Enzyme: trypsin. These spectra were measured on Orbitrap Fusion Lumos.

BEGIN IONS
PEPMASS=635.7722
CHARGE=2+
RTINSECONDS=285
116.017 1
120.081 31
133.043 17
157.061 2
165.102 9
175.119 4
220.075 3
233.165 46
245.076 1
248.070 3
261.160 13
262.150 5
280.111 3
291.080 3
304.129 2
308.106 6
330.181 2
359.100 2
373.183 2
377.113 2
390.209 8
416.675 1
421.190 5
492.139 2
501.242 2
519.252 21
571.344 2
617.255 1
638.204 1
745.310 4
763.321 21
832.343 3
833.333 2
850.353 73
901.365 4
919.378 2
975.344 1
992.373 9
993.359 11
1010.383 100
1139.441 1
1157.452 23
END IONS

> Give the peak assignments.
175.12	y1 +R
262.15	y2 +S
390.21	y3 +Q
519.25	y4 +E
763.32	y6 +ED
850.35	y7 +S
1010.38	y8 +C[+57.0215]
1157.45	y9 +F
261.16	b2 +IF
421.19	b3 +C[+57.0215]
373.18	y3-17
501.24	y4-18
617.26	y5-17
745.31	y6-18
832.34	y7-18
833.33	y7-17
416.68	y7-18^2+
993.36	y8-17
1139.44	y9-18
992.37	b8-17
233.17	a2
220.08	internal C[+57.0215]S-28
245.08	internal ED
248.07	internal C[+57.0215]S
280.11	internal FC[+57.0215]-28
308.11	internal FC[+57.0215]
359.10	internal C[+57.0215]SE-18
377.11	internal C[+57.0215]SE
492.14	internal C[+57.0215]SED
120.08	F immonium
133.04	C(cam) immonium

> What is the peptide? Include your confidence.
IFC[+57.0215]SEDEQSR [99%]